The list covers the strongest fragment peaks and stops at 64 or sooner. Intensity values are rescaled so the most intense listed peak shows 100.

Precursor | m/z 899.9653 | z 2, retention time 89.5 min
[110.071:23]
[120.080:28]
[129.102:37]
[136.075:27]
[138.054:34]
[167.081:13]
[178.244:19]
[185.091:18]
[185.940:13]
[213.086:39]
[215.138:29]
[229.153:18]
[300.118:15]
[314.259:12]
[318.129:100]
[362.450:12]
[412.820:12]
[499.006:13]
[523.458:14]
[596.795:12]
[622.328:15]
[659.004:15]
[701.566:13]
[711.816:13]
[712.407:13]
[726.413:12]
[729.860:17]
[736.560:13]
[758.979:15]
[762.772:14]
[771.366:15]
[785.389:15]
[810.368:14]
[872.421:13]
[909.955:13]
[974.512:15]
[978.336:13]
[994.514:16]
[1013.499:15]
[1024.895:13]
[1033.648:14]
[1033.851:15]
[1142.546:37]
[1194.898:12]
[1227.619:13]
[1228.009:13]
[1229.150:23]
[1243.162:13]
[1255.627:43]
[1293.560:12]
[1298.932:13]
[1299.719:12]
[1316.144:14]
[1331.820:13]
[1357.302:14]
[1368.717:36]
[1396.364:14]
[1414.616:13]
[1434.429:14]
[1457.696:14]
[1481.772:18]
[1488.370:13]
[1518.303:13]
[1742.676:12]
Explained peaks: {"imm(H)": 110.071, "imm(Y)": 136.075, "y3-H2O": 300.118, "y3": 318.129, "b6": 622.328, "b7": 785.389, "b9": 1013.499, "b10": 1142.546, "b11": 1255.627, "b12": 1368.717}
Best hit: TNGVIHYIDELLIPDS - 90%
Precursor error: +0.6 ppm
Share of listed intensity explained: 28%
Bonds covered: 7 of 15
From protein: Transforming growth factor-beta-induced protein ig-h3 (TGFBI, Q15582)

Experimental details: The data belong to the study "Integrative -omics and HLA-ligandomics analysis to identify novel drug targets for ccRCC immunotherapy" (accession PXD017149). organism=Homo sapiens. There was no protease digestion in this experiment. Fragmentation: HCD; instrument: LTQ Orbitrap.